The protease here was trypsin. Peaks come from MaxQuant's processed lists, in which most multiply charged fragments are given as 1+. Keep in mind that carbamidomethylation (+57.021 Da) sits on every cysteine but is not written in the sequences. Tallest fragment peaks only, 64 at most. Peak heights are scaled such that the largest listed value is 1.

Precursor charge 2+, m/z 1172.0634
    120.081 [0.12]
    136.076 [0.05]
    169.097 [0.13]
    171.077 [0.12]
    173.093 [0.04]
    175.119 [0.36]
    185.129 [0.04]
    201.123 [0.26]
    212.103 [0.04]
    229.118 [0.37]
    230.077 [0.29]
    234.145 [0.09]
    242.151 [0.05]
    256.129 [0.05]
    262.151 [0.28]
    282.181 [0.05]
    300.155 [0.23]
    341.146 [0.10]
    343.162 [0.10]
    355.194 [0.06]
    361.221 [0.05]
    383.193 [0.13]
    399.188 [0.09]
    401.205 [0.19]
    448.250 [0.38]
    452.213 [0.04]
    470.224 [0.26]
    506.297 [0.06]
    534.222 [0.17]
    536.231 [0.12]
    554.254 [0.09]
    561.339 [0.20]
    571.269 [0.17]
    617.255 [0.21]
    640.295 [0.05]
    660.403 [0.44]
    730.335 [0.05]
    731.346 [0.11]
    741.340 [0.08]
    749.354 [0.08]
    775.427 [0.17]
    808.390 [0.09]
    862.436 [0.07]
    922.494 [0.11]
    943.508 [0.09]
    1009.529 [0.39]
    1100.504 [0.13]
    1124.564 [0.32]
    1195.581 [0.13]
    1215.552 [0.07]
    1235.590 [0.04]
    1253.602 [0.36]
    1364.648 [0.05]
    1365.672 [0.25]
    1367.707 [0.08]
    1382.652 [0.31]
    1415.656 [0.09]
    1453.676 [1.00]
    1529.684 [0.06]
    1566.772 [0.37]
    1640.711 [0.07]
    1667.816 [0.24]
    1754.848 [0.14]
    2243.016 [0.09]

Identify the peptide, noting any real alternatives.
DLATSTSTLAEEDSFDVLSVSR
Probability: 99%

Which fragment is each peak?
120.081 -> imm. F, 173.093 -> internal AT, 175.119 -> y1+, 185.129 -> internal LA, 201.123 -> a2+, 229.118 -> b2+, 262.151 -> y2+, 300.155 -> b3+, 361.221 -> y3+, 383.193 -> b4-H2O+, 401.205 -> b4+, 448.250 -> y4+, 470.224 -> b5-H2O+, 561.339 -> y5+, 571.269 -> b6-H2O+, 660.403 -> y6+, 775.427 -> y7+, 922.494 -> y8+, 1009.529 -> y9+, 1124.564 -> y10+, 1235.590 -> y11-H2O+, 1253.602 -> y11+, 1364.648 -> y12-H2O+, 1382.652 -> y12+, 1453.676 -> y13+, 1566.772 -> y14+, 1667.816 -> y15+, 1754.848 -> y16+

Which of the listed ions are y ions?
y1, y2, y3, y4, y5, y6, y7, y8, y9, y10, y11, y12, y13, y14, y15 and y16.

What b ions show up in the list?
b2, b3 and b4.

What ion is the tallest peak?
m/z 1453.676: y13+, the last 13 residues (AEEDSFDVLSVSR), charge 1+.

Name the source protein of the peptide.
Uncharacterized protein LOC126912932 (LOC126912932, A0A9R0F5C9, Spodoptera frugiperda), residues 230 to 251; it is shared, with other genes numbering 1.